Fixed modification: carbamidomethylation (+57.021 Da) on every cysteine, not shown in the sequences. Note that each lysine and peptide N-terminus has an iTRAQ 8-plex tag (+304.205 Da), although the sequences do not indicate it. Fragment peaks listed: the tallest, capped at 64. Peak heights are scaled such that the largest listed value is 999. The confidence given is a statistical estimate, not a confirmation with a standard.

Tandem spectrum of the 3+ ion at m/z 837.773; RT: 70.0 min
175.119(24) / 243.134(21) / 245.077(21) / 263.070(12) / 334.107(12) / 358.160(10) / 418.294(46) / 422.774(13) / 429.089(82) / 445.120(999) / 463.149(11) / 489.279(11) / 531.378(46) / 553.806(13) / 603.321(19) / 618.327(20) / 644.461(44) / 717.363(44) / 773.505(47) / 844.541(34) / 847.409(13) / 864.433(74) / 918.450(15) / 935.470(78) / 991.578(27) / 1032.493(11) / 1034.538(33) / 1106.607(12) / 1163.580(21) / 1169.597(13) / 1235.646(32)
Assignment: LLLEAM(+15.99)DELEVAFNNTNVR
Conf.: 99%
Elemental formula: C102[13C]7H179N28[15N]O36S
Monoisotopic mass: 2510.2993 Da
Bonds covered: 16 of 18
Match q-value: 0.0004
Precursor neutral mass: 2510.297 Da
Fragment ions:
| m/z | ion |
|---|---|
| 175.119 | y1 |
| 489.279 | y4 |
| 603.321 | y5 |
| 717.363 | y6 |
| 864.433 | y7 |
| 935.470 | y8 |
| 1034.538 | y9 |
| 1163.580 | y10 |
| 418.294 | b1 |
| 531.378 | b2 |
| 644.461 | b3 |
| 773.505 | b4 |
| 844.541 | b5 |
| 991.578 | b6 |
| 1106.607 | b7 |
| 1235.646 | b8 |
| 847.409 | y7-NH3 |
| 918.450 | y8-NH3 |
| 334.107 | internal AM(+15.99)D |
| 358.160 | internal DEL |
| 463.149 | internal EAM(+15.99)D |

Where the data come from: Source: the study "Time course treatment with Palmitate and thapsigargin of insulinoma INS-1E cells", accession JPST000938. Sample origin: Rattus rattus. Sample details: material: INS-1E insulinoma cells; strain: INS-1E. The peptides result from digestion with trypsin. MS/MS on LTQ Orbitrap Velos, fragmentation by HCD.